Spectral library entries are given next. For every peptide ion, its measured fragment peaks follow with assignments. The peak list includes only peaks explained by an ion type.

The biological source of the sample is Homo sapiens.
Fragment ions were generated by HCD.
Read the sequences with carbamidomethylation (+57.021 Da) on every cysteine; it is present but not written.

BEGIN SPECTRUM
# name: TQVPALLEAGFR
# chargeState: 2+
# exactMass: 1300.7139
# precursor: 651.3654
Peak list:
120.081|2[imm. F] 141.102|4[int(PA-28)] 169.097|7[int(PA)] 175.119|4[y1] 202.119|2[a2] 212.103|5[b2-18] 213.088|2[b2-17] 228.134|2[int(QV)]
230.114|100[b2] 282.181|5[int(PAL)] 311.173|1[b3-18] 329.184|10[b3] 379.210|2[y3] 395.268|1[int(PALL)] 450.247|12[y4] 487.278|5[y9^2+]
579.288|6[y5] 692.377|10[y6] 805.460|8[y7] 973.548|81[y9] 1072.616|10[y10]
END SPECTRUM
Certainty: 99%

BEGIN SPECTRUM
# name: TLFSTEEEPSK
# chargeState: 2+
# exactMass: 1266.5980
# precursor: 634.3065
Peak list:
120.081|30[imm. F] 129.103|6[y1-18] 130.087|2[y1-17] 147.113|5[y1] 185.093|1[int(PS)] 187.145|100[a2] 207.113|4[int(FS-28)] 215.140|31[b2]
234.145|4[y2] 235.108|3[int(FS)] 313.188|2[y3-18] 331.199|21[y3] 442.231|5[y4-18] 460.241|2[y4] 589.285|2[y5] 718.328|4[y6]
819.375|5[y7] 888.404|1[y8-18] 906.402|7[y8] 1053.479|13[y9]
END SPECTRUM
Certainty: 99%